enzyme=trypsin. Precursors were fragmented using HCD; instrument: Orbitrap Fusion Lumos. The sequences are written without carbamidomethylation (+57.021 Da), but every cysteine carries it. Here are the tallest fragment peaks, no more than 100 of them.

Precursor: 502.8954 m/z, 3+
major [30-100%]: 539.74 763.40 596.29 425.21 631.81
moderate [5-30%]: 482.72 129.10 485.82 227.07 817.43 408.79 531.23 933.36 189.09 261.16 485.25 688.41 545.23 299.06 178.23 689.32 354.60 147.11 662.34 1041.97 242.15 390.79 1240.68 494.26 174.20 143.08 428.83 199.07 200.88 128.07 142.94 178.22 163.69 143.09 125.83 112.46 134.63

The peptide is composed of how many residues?
It contains 13 residues.

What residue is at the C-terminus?
Lysine (K)

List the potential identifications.
EDALNDTRDSENK - firm

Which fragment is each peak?
129.10 (y(1)-H2O+), 147.11 (y(1)+), 227.07 (b(2)-H2O+), 261.16 (y(2)+), 425.21 (y(7)++), 482.72 (y(8)++), 531.23 (y(9)-NH3++), 539.74 (y(9)++), 596.29 (y(10)++), 631.81 (y(11)++), 689.32 (y(12)++)

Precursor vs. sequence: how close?
Against the calculated m/z of 502.8937, the error is +3.3 ppm.

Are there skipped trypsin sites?
Yes; the enzyme missed 1, after R8.